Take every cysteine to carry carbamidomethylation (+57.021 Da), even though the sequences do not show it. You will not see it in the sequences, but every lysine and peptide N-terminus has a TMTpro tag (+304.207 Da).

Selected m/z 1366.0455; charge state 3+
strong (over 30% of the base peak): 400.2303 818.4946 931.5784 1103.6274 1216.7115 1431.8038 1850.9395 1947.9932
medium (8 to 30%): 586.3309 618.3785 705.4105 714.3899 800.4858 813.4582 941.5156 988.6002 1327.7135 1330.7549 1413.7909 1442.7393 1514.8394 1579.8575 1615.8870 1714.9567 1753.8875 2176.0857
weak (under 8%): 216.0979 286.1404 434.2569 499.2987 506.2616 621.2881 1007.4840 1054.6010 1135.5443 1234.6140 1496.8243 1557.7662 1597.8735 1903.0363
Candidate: EALSIIGDINTTTVSTPMPPPVDDSWLQVQSVPAGR, probability 0.99
Mass error: -0.3 ppm
Backbone bonds with an ion: 24 of 35
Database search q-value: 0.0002
From protein: Dynamin-1 (Dnm1, P21575)
Protein positions: 737-772
Taxon: Rattus norvegicus
Neutral mass: 4095.115 Da
Annotation: 216.0979 int NT | 286.1404 int IGD | 400.2303 y4 | 434.2569 b1 | 499.2987 y5 | 506.2616 int PPPVD | 586.3309 y6 | 618.3785 b3 | 621.2881 int PPPVDD | 705.4105 b4 | 714.3899 y7 | 800.4858 b5-H2O | 813.4582 y8 | 818.4946 b5 | 931.5784 b6 | 941.5156 y9 | 988.6002 b7 | 1054.6010 y10 | 1103.6274 b8 | 1216.7115 b9 | 1327.7135 y12 | 1330.7549 b10 | 1413.7909 b11-H2O | 1431.8038 b11 | 1442.7393 y13 | 1514.8394 b12-H2O | 1557.7662 y14 | 1615.8870 b13-H2O | 1714.9567 b14-H2O | 1753.8875 y16 | 1850.9395 y17 | 1903.0363 b16-H2O | 1947.9932 y18 | 2176.0857 y20

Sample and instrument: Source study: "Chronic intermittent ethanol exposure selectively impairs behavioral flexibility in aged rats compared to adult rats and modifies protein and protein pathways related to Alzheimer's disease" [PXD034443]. Organism of origin: Rattus norvegicus. Sample conditions: material: hippocampus; time: aged (70 weeks old at start); tmt mix: ethanol gavage and water gavage rats; fraction: 4. enzyme=trypsin. The experiment used Q Exactive HF as its mass spectrometer.